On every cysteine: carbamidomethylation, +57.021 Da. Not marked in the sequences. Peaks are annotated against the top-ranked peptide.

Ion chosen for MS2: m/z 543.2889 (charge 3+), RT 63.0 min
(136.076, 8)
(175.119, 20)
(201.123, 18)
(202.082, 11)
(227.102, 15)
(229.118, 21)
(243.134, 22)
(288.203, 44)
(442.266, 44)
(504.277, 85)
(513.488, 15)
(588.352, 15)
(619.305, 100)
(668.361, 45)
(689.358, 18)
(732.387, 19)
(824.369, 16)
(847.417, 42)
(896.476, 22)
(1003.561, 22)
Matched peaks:
  175.119 y1
  201.123 internal LD-CO
  227.102 internal PE
  229.118 internal LD
  243.134 internal LE
  288.203 y2
  442.266 b4
  504.277 y4
  619.305 y5
  668.361 b6
  732.387 y6
  847.417 y7
  896.476 b8
Likeliest peptide: KLEAPELDLDSELR
Reliability: 99%
Mass error: -1.0 ppm
Share of listed intensity explained: 82%
Cleavages seen: 8 of 13
Taxon: Mus musculus
Cleavage: one end was not made by the enzyme

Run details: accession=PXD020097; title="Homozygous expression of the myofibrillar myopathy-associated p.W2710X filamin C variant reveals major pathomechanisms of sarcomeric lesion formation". This one is from Mus musculus. The study examines homozygous knock-in mice carrying the myofibrillar myopathy-associated filamin C p.W2711X truncation to uncover mechanisms of sarcomeric lesion formation. Type I and type II fibers were laser-microdissected from soleus muscle of homozygous and wild-type mice and compared by label-free spectral-counting proteomics. Conditions of this sample: material: soleus muscle fiber sarcoplasm, laser-microdissected; extract: tryptic digest. Enzyme used for proteolysis: trypsin. The instrument was Q Exactive.